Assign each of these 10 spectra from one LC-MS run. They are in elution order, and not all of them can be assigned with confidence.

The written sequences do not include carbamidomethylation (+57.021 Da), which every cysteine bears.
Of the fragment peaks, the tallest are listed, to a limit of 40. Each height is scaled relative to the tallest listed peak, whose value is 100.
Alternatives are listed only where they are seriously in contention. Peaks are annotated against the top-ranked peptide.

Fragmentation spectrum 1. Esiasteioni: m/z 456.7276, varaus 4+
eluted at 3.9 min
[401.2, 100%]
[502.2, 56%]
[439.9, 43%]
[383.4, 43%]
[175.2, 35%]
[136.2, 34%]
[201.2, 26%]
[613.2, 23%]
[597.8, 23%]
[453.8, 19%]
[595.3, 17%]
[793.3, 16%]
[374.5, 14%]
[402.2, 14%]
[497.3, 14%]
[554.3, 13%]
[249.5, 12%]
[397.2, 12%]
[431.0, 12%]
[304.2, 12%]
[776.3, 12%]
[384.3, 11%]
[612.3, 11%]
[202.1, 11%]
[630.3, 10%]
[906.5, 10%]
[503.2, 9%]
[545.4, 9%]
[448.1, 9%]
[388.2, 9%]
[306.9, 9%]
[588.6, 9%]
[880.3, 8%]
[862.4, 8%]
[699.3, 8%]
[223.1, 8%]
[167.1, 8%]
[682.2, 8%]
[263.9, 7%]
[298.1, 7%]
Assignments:
401.2	y3
502.2	y4
175.2	y1
136.2	immonium Y
201.2	y3 2+
613.2	b5-NH3 or y5-NH3
597.8	y10 2+ or b10 2+
453.8	b7 2+
793.3	b6
402.2	y3 13C
497.3	b8 2+
554.3	b9 2+
397.2	b3-NH3 or b6 2+
304.2	y2
776.3	b6-NH3
612.3	b5-H2O or y5-H2O
630.3	y5 or b5
906.5	b7
503.2	y4 13C
545.4	b9-H2O 2+
699.3	y6-H2O
Sequence: KREESYLSNSQTPER, 0.99
Elemental formula: C75H122N24O29 | Precursor mass error: +0.2 ppm | Intensity explained: 65% | Neutral mass: 1822.881 Da | Order taken from the database: K1-Y6, S10-Q11

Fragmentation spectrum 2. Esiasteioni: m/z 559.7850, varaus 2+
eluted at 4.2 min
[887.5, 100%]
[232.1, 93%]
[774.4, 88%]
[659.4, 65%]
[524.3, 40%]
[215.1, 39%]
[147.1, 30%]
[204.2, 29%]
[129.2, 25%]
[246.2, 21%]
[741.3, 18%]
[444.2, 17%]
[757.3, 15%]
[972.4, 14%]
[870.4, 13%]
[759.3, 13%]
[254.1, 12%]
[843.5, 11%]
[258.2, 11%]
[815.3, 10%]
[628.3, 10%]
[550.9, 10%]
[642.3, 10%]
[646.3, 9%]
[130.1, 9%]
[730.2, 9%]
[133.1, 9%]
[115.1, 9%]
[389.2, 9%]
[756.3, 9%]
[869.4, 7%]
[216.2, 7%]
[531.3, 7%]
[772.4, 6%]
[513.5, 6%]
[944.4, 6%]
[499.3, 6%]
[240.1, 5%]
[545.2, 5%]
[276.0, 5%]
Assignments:
887.5	y7
232.1	b2
774.4	y6
659.4	y5
524.3	y8 2+
147.1	y1
204.2	a2
129.2	y1-H2O
444.2	y7 2+
757.3	y6-NH3
972.4	b8
870.4	y7-NH3
843.5	b7
258.2	y2-H2O
550.9	parent-H2O 2+
642.3	y5-NH3
730.2	b6
389.2	y3
756.3	y6-H2O
869.4	y7-H2O
944.4	a8
276.0	y2
Sequence: ACIDNRLEK, 0.99
Elemental formula: C45H79N15O16S | Precursor mass error: +0.4 ppm | Intensity explained: 75% | Neutral mass: 1117.555 Da | Order taken from the database: N5-R6

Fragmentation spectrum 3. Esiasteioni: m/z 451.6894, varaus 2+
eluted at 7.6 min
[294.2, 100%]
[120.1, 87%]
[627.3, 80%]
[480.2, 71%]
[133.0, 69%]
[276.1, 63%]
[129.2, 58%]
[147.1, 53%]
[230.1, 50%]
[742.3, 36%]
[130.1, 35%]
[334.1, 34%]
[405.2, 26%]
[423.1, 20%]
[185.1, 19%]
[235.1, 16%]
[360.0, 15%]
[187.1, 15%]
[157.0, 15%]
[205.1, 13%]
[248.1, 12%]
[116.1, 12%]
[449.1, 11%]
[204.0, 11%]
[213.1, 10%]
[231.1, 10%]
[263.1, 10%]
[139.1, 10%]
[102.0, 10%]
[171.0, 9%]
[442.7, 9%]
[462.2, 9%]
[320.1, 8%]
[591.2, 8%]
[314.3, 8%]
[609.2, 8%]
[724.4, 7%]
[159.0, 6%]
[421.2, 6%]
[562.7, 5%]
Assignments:
294.2	y2
120.1	immonium F
627.3	y5
480.2	y4
133.0	a1
276.1	b2 or y2-H2O
147.1	y1
742.3	y6
405.2	y3-H2O or b3-H2O
423.1	b3 or y3
248.1	a2
442.7	parent-H2O 2+
462.2	y4-H2O or b4-H2O
591.2	b5-H2O
314.3	y5 2+
609.2	b5
724.4	y6-H2O
Sequence: CDFGEFK, 0.99
Elemental formula: C40H55N9O13S | Precursor mass error: +0.3 ppm | Intensity explained: 63% | Neutral mass: 901.364 Da | Order taken from the database: G4-E5

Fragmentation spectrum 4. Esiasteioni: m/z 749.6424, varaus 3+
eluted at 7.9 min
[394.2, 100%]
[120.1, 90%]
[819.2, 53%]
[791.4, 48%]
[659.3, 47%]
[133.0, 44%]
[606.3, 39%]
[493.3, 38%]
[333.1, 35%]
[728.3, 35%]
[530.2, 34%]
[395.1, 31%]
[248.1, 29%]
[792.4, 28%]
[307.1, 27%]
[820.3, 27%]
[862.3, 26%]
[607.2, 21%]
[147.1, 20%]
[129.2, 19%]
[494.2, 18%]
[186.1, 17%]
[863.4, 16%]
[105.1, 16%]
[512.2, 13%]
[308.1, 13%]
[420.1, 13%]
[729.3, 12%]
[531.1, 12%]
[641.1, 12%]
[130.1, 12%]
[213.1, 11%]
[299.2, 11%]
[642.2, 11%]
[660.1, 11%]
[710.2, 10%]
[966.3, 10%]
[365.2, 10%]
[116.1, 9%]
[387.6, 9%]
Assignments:
394.2	y3
120.1	immonium F
819.2	b6
791.4	y7
659.3	b5
606.3	y5
493.3	y4
530.2	b4
395.1	y3 13C
792.4	y7 13C
307.1	y2
820.3	b6 13C
862.3	y8
147.1	y1
129.2	y1-H2O
863.4	y8 13C
512.2	b4-H2O
531.1	b4 13C
660.1	b5 13C
966.3	b7
Sequence: EREDECFSCGDAGQLVSCK, 0.99
Elemental formula: C88H139N27O36S3 | Precursor mass error: +0.7 ppm | Intensity explained: 66% | Neutral mass: 2245.905 Da | Order taken from the database: E1-D4, S8-D11, G13-Q14

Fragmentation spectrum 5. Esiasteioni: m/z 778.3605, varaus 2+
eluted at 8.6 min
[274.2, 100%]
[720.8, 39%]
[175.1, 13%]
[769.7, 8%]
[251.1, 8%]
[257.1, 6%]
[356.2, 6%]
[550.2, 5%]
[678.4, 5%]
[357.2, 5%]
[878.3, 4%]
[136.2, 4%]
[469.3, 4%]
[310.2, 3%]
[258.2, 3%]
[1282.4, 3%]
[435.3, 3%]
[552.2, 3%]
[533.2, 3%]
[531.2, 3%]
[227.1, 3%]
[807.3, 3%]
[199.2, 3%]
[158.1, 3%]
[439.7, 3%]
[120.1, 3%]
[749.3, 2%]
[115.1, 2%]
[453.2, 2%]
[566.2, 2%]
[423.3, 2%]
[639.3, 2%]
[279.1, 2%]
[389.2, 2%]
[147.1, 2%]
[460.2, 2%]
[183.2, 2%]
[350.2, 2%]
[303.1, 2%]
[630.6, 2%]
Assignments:
274.2	y2
720.8	y12 2+
175.1	y1
769.7	parent-H2O 2+
251.1	a2
257.1	y2-NH3
550.2	b4
678.4	y6
878.3	b7
136.2	immonium Y
1282.4	b11
435.3	b3
533.2	b4-NH3
531.2	y5
807.3	y7
158.1	y1-NH3
120.1	immonium F
749.3	b6
639.3	y11 2+
279.1	b2
389.2	y3
460.2	y4
Sequence: DYRDAQEFAADVR, 0.99
Elemental formula: C66H98N20O24 | Precursor mass error: +0.1 ppm | Intensity explained: 81% | Neutral mass: 1554.706 Da | Order taken from the database: A5-Q6

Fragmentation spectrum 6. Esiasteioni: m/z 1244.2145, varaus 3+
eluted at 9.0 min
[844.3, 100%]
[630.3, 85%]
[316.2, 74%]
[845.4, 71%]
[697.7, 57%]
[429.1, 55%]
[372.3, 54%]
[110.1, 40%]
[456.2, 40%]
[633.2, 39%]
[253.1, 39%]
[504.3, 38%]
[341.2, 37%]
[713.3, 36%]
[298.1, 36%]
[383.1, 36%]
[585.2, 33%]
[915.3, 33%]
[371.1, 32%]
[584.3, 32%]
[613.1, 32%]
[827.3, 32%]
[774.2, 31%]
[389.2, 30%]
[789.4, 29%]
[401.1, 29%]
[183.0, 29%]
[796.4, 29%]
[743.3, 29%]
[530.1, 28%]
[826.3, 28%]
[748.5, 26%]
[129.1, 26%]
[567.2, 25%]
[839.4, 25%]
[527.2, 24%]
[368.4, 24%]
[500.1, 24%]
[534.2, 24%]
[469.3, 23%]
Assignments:
844.3	y8
316.2	b3
429.1	b4
110.1	immonium H
633.2	y6
504.3	y5
915.3	y9
371.1	y4-H2O
389.2	y4
401.1	a4
183.0	b2-H2O
826.3	y8-H2O
129.1	y1-H2O
839.4	a8
500.1	a5
Sequence: EADLVTTHELGHNFGAEHDPDGLAECAPNEDQGGK, 0.60
Neutral mass: 3729.622 Da

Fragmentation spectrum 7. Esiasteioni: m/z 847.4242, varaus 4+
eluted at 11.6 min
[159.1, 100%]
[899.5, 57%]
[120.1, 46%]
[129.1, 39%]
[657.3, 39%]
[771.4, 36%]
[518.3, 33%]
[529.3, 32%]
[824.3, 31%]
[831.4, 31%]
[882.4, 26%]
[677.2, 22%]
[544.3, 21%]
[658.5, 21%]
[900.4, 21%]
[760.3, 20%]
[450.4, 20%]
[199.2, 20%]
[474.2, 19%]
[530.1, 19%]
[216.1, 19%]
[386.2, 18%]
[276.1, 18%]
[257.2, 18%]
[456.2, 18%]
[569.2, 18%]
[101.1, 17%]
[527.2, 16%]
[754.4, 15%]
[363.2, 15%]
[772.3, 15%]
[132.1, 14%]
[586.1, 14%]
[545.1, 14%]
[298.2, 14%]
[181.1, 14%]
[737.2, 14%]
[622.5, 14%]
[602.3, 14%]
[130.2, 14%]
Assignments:
159.1	immonium W
899.5	b9
120.1	immonium F
129.1	y1-H2O
657.3	b7
771.4	b8
518.3	y4
529.3	y9 2+
831.4	y7
882.4	b9-NH3
544.3	b6
658.5	b7 13C
900.4	b9 13C
760.3	y6
450.4	b9 2+
216.1	y2-H2O
386.2	b8 2+
101.1	a1
527.2	b6-NH3
754.4	b8-NH3
363.2	y3-H2O
772.3	b8 13C
622.5	y10 2+
Sequence: KLGTSGLNQPTFQQTDLSQVWPEANQHFSK, 0.90
Elemental formula: C150H228N42O48 | Precursor mass error: -0.4 ppm | Intensity explained: 69% | Neutral mass: 3385.668 Da | Order taken from the database: K1-G6, P10-V20, P22-E23, N25-Q26, H27-K30

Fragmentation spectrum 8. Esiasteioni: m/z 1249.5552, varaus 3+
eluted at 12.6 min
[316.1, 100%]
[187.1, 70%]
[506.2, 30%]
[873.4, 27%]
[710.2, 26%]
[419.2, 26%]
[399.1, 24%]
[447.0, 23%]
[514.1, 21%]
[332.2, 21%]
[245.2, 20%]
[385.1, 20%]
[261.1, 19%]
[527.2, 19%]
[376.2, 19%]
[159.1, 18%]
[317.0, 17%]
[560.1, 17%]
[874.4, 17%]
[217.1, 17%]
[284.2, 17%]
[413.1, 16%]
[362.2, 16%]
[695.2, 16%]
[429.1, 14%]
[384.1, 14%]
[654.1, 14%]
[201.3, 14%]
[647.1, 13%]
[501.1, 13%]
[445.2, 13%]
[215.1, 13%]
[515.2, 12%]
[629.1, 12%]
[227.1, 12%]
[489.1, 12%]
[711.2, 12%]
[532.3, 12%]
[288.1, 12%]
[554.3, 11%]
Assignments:
316.1	b3
187.1	b2
506.2	y5
873.4	y8
710.2	y7
419.2	y4
447.0	b4
560.1	b5
874.4	y8 13C
362.2	y3
429.1	b4-H2O
647.1	b6
711.2	y7 13C
288.1	a3
Sequence: ADEMLSEDVSVEPEGDQGLESLQGKDDYGFSGSQK, 0.90
Elemental formula: C156H240N40O65S | Precursor mass error: +0.3 ppm | Intensity explained: 49% | Neutral mass: 3745.644 Da | Order taken from the database: A1-D2, E7-D27, G29-F30, S33-K35

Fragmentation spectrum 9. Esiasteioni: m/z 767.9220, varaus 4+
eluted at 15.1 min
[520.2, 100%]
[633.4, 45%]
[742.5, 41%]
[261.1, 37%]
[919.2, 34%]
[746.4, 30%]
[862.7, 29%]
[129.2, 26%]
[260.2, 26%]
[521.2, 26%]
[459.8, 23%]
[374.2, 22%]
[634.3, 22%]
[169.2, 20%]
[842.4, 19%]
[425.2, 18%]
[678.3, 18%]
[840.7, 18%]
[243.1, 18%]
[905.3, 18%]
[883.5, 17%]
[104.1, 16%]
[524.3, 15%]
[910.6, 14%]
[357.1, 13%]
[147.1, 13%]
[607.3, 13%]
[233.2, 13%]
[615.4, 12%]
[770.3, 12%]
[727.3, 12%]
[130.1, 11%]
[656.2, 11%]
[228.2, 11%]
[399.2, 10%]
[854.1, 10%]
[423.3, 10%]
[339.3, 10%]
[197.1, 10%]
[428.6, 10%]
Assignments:
520.2	y4
633.4	y5
261.1	y4 2+
919.2	b16 2+
746.4	y6
862.7	b15 2+
260.2	y2
521.2	y4 13C
634.3	y5 13C
243.1	y2-NH3
883.5	b8
104.1	immonium M
357.1	b3
147.1	y1
615.4	y5-H2O
770.3	b7
656.2	b6
228.2	b2
423.3	y3
Sequence: VKELGENLPIEDRETIIMNQILPYIK, 0.99
Elemental formula: C138H230N34O42S | Precursor mass error: -1.3 ppm | Intensity explained: 58% | Neutral mass: 3067.659 Da | Order taken from the database: V1-K2, L4-E6, P9-T15, I17-Q20

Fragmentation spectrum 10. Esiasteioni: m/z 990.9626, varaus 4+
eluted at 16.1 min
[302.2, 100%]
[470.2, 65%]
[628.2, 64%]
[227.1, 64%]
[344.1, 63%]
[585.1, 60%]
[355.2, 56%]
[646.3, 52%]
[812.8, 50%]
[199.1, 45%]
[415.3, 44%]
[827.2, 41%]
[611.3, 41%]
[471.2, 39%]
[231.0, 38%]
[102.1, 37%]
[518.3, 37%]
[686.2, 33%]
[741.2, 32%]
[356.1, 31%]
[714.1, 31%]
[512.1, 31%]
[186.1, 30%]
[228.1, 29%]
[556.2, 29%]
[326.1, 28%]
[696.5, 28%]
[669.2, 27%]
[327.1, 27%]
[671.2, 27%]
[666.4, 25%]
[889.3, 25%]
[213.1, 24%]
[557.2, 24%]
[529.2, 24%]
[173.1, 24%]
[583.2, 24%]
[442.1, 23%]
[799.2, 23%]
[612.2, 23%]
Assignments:
302.2	b3
628.2	b6
646.3	y5
415.3	b4
518.3	y4
741.2	b7
666.4	y11 2+
889.3	y7
529.2	b5
173.1	b2
Sequence: DGELNVLDDILTEVPEQDDELYNPESEQDKNEKK, 0.90
Elemental formula: C167H262N42O69 | Precursor mass error: -1.8 ppm | Intensity explained: 28% | Neutral mass: 3959.821 Da | Order taken from the database: D1-G2, D8-N23, P24-E27, Q28-D29, N31-K34

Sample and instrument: The proteins were cleaved with trypsin. Run on Orbitrap Fusion Lumos. Fragments were measured at unit resolution, so match them within 0.5 m/z.